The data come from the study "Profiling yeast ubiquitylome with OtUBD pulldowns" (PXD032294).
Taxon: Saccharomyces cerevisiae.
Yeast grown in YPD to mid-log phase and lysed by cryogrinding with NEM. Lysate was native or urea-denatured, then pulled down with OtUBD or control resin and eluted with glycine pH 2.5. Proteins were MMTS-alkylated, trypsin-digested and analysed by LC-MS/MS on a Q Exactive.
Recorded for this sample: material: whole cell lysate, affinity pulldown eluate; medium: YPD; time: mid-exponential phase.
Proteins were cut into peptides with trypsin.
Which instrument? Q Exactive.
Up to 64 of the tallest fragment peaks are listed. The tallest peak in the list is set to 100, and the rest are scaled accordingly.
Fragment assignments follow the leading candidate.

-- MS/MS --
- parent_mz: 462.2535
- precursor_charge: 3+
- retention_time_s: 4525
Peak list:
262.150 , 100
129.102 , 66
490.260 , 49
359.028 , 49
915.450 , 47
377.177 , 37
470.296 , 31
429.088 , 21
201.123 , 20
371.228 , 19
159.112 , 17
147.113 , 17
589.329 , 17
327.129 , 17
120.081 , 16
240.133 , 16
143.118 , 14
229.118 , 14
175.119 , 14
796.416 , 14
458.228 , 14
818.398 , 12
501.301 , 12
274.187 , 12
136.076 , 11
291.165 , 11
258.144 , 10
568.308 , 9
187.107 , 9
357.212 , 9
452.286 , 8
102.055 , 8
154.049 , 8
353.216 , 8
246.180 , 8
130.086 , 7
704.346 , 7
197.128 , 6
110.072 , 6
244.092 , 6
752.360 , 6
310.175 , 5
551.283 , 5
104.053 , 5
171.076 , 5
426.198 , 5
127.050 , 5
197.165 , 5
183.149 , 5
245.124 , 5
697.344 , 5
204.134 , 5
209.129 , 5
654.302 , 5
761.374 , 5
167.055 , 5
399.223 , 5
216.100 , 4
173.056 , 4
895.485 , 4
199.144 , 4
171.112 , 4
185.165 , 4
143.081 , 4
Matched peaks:
y1: 175.12
y2: 262.15
y3: 377.18
y4: 490.26
y5: 589.33
y7: 761.37
y8: 818.40
y9: 915.45
y9^2+: 458.23
b2: 229.12
b3: 357.21
b4: 470.30
b8: 796.42
b9: 895.49
y2-NH3: 245.12
b4-H2O: 452.29
a2: 201.12
internal GD: 173.06
internal EK-H2O: 240.13
internal EK: 258.14
internal PGGD: 327.13
internal EKI-H2O: 353.22
internal EKI: 371.23
internal PGGDV: 426.20
imm. E: 102.06
Proposed peptide: VEKIPGGDVLDSR, 99%
Theoretical neutral mass: 1383.7358 Da
Error: +2.1 ppm
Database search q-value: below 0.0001
Protein: T-complex protein 1 subunit gamma (CCT3, P39077)
Location: 206-218
Taxon: Saccharomyces cerevisiae
Precursor neutral mass: 1383.739 Da
Order not shown by the fragments: V1-E2, G7-D8